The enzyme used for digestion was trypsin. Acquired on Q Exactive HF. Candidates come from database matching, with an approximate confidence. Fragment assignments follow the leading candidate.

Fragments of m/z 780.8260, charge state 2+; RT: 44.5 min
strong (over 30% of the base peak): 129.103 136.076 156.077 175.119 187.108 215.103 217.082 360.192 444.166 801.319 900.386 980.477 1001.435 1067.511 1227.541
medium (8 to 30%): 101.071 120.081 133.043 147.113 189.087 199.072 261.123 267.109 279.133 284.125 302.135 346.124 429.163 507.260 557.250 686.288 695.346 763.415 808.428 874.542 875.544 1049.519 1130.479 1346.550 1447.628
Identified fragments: 101.071 is imm. Q; 133.043 is imm. C(cam); 156.077 is y1; 187.108 is a2; 189.087 is internal SE-CO; 199.072 is internal SE-H2O; 215.103 is b2; 217.082 is internal SE; 267.109 is y2-NH3; 284.125 is b3-H2O; 302.135 is b3; 346.124 is internal SEE; 444.166 is y3; 557.250 is y4; 686.288 is y5; 801.319 is y6; 900.386 is y7; 1001.435 is y8; 1130.479 is y9; 1346.550 is y11
Proposed sequence: DVSEETVDELC(+57.02)QH (almost certain)
PTMs: carbamidomethylation on C11
Molecular formula: C62H97N17O28S
Share of listed intensity explained: 54%
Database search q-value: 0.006